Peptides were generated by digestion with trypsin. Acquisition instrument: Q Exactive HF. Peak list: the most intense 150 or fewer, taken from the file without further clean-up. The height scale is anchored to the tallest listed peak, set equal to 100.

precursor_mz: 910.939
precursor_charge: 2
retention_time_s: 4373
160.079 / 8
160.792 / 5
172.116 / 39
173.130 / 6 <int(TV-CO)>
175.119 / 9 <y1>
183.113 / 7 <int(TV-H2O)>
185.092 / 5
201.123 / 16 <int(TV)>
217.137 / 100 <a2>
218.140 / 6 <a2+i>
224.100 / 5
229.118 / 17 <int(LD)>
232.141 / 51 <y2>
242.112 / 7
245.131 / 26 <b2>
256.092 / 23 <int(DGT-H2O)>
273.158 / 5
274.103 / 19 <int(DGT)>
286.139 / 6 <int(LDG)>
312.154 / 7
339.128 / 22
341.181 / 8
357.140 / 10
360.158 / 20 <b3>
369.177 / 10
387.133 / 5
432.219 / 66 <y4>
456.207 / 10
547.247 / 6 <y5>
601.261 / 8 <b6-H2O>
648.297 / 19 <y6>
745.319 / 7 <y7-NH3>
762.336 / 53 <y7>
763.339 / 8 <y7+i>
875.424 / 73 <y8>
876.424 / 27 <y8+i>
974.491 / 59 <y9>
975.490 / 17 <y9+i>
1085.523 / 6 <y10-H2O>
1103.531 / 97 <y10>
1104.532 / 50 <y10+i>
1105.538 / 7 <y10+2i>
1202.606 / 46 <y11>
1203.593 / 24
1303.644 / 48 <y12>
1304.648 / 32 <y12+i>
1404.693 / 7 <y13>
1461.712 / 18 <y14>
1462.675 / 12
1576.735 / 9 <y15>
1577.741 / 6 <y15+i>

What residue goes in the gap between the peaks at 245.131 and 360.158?
The residue mass of aspartate (D) is 115.027, which matches the gap of 115.027.

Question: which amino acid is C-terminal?
Residue: arginine (R).

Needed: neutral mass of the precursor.
Multiplying (m/z − 1.00728) by 2 gives a neutral mass of 1819.863 Da.

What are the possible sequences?
MLDGTTVEVLNTDAEGR - confident, 99%

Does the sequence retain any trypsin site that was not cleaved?
None were missed.

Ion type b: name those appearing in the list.
b2 and b3.

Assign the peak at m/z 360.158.
That's b3 at m/z 360.158, in other words the first 3 residues (MLD), charge 1+.